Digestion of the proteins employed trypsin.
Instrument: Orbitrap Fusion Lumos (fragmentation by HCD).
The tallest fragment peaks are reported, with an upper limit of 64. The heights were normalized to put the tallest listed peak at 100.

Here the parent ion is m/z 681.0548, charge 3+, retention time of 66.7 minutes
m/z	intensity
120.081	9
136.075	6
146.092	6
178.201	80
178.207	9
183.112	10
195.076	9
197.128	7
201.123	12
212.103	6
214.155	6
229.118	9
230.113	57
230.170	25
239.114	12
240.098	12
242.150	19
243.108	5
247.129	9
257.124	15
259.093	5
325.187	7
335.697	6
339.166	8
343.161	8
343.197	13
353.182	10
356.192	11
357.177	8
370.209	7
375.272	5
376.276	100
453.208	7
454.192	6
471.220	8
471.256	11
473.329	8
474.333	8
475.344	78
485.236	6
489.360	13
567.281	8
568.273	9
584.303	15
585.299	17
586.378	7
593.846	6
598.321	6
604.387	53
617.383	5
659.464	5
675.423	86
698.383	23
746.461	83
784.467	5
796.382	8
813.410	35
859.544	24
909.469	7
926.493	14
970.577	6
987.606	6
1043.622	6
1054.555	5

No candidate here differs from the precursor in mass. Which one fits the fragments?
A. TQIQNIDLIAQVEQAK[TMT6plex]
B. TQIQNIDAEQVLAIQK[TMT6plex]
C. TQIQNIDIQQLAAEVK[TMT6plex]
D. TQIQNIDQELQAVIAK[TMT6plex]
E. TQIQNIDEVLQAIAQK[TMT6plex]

Answer: C
b and y ions matched in the spectrum: 8 for A, 7 for B, 15 for C, 8 for D and 7 for E.

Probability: 99%
What each peak is: internal ID-CO at 201.123 | b2-H2O at 212.103 | internal QI-CO at 214.155 | internal ID at 229.118 | b2 at 230.113 | whole tag at 230.170 | internal QI at 242.150 | internal QN at 243.108 | internal QQ at 257.124 | b3-H2O at 325.187 | internal NID at 343.161 | b3 at 343.197 | internal IQN at 356.192 | internal DIQ at 357.177 | internal QIQ at 370.209 | y1 at 376.276 | internal QNID at 471.220 | b4 at 471.256 | y2 at 475.344 | internal DIQQ at 485.236 | b5-NH3 at 568.273 | b5 at 585.299 | y3-H2O at 586.378 | y3 at 604.387 | y4 at 675.423 | b6 at 698.383 | y5 at 746.461 | b7-NH3 at 796.382 | b7 at 813.410 | y6 at 859.544 | b8-NH3 at 909.469 | b8 at 926.493 | y7-NH3 at 970.577 | y7 at 987.606 | b9 at 1054.555